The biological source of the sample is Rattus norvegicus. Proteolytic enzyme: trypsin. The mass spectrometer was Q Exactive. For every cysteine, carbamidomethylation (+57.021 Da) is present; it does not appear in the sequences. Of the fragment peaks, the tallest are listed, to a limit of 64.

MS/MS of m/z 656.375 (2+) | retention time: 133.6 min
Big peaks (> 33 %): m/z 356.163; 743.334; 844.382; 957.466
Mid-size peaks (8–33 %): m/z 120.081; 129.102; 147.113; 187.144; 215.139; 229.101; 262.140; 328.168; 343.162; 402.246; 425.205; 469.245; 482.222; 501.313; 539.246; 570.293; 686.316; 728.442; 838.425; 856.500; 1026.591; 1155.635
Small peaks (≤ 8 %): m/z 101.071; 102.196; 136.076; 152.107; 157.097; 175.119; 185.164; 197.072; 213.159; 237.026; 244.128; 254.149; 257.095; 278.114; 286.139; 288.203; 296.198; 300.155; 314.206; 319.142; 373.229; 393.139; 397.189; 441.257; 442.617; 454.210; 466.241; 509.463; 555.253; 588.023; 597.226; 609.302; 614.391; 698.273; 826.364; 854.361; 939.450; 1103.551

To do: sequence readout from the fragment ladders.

The precursor is at m/z 656.375, its charge is 2+, and its neutral mass is 1310.735 Da.

The y-ion series, read from the C-terminus, with a start of 19.018 (water plus a proton):
y1 175.119: +156.101 = R
y2 288.203: +113.084 = L/I
y3 402.246: +114.043 = N
y4 501.313: +99.067 = V
y5 614.391: +113.078 = L/I
y6 728.442: +114.051 = N
y7 856.500: +128.058 = Q
y(n) 1155.635: +299.135 = residues not identified by this step
Step from the last y ion to MH+: 156.11 = a gap that fits R, or G + V (order open)

b ions in order from the N-terminus, measured from a proton (1.007):
b(n) 157.097: +156.090 = a gap that fits R, or G + V (order open)
b(n) 286.139: +129.042 = E
b(n) 343.162: +57.023 = G

b 343.162 plus y 856.500 differs from the neutral mass plus two protons by 113.09 = L/I

These steps get as far as (156.090 Da)EGLQNLVNLR, leaving the gaps open. Any L could be I.

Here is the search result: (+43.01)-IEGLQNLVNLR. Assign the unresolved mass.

Gap 156.090 -> (+43.01)-I (156.090)
Total: 1310.731 Da calculated, 1310.735 Da from the precursor.

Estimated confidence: fairly high, 90%
Ion assignments: a1 at 129.102 | y7 at 856.500 | y6 at 728.442 | y10 at 1155.635 | y4 at 501.313 | y3 at 402.246 | b3 at 343.162 | b1 at 157.097 | y1 at 175.119 | b2 at 286.139 | y2 at 288.203 | y5 at 614.391 | imm Q at 101.071